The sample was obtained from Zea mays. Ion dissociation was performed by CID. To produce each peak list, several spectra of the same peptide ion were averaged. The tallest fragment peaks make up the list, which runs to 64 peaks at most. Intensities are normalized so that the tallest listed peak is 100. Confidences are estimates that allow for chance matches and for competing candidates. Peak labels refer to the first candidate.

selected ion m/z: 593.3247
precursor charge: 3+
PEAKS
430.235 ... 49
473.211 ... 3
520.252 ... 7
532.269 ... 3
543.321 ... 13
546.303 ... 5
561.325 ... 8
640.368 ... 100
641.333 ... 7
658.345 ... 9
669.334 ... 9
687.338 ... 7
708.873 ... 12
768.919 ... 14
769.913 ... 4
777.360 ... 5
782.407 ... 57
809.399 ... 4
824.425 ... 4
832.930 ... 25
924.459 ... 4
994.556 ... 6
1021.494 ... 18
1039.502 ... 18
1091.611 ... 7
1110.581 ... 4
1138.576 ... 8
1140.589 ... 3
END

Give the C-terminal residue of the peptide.
Arginine (R)

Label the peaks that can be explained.
430.24 y4, 473.21 internal FTSH, 520.25 b10^2+, 532.27 b5-H2O, 543.32 y5, 546.30 y11^2+, 640.37 y6, 658.35 y13^2+, 669.33 b6-H2O, 687.34 b6, 708.87 y14^2+, 782.41 y15^2+, 824.43 y16-NH3^2+, 832.93 y16^2+, 994.56 y10, 1021.49 b10-H2O, 1039.50 b10, 1091.61 y11, 1110.58 a11, 1138.58 b11

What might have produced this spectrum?
  LTFTSHPPASVPLPSAR (99%)